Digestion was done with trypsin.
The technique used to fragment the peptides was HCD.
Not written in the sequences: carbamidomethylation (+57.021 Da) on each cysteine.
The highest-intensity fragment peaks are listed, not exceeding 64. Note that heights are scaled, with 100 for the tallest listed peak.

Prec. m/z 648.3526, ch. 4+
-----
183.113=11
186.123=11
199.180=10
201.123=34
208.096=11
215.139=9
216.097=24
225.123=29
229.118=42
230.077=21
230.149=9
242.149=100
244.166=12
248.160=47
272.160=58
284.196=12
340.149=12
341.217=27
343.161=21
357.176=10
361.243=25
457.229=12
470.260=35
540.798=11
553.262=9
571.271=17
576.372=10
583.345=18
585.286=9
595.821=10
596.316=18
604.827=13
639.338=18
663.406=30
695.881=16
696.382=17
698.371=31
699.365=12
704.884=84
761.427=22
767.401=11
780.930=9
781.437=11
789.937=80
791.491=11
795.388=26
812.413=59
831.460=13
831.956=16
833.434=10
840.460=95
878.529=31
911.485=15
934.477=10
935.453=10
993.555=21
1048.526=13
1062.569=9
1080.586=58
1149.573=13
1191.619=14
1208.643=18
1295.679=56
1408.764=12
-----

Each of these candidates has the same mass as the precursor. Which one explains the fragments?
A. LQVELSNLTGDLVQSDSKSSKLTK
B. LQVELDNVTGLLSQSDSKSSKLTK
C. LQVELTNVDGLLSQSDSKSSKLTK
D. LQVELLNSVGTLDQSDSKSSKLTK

B = LQVELDNVTGLLSQSDSKSSKLTK. Totals of matched b and y ions: 15 for A, 24 for B, 20 for C and 15 for D.

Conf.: 0.99
Marked peaks: {"b2": 242.149, "y16(2+)": 840.460, "y13(2+)": 704.884, "y15(2+)": 789.937, "b7": 812.413, "internal TGL": 272.160, "y10": 1080.586, "y12": 1295.679, "y2": 248.160, "internal VE": 229.118, "b4": 470.260, "internal VT": 201.123, "y8": 878.529, "b6": 698.371, "y6": 663.406, "b2-NH3": 225.123, "b3": 341.217, "b7-NH3": 795.388, "y3": 361.243, "internal SQ": 216.097, "y14(2+)": 761.427, "internal DN": 230.077, "y9": 993.555, "internal LDN": 343.161, "y12-H2O(2+)": 639.338, "y11": 1208.643, "y11-NH3(2+)": 596.316, "b5": 583.345, "y13-H2O(2+) 13C": 696.382, "y16-H2O(2+) 13C": 831.956, "y13-H2O(2+)": 695.881, "b8": 911.485, "y11-NH3": 1191.619, "y11(2+)": 604.827, "y16-H2O(2+)": 831.460, "internal VELD": 457.229, "y13": 1408.764, "internal GLL": 284.196, "y15-H2O(2+) 13C": 781.437, "y7": 791.491, "internal VT-H2O": 183.113, "y10(2+)": 540.798, "y11-H2O(2+)": 595.821, "y5": 576.372, "internal QVE": 357.176, "y15-H2O(2+)": 780.930, "y10-H2O": 1062.569, "y2-H2O": 230.149, "internal LT": 215.139}